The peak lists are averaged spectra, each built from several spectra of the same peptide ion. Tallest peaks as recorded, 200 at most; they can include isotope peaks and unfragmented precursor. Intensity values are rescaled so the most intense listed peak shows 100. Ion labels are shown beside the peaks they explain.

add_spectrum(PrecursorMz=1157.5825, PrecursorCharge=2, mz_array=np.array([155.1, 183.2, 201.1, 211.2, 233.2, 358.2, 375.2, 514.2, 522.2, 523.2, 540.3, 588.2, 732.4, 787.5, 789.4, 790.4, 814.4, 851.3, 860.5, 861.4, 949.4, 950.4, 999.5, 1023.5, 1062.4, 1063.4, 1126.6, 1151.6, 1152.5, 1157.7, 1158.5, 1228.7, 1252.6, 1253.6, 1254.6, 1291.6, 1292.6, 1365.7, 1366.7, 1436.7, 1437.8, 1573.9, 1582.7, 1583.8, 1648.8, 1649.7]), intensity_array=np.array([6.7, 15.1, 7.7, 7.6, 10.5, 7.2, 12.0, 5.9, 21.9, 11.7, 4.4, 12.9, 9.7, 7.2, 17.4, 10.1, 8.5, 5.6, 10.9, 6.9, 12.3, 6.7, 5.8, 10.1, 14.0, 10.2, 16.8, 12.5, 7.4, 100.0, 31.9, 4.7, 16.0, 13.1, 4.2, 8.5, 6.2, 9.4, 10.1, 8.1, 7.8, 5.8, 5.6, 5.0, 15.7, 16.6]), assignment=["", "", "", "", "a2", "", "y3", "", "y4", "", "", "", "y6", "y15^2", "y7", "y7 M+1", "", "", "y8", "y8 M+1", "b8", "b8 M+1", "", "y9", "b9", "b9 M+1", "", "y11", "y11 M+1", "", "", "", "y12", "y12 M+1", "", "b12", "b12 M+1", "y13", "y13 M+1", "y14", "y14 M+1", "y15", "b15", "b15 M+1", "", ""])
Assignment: FIFDAM(ox)HAITGAYAGPIFVEK
Assignment confidence: 0.99
Mods: oxidation on M6; Molecular formula: C110H160N24O29S

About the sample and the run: Material from Zea mays was analysed. Method used for fragmentation: HCD. Fragment tolerance: 0.5 m/z.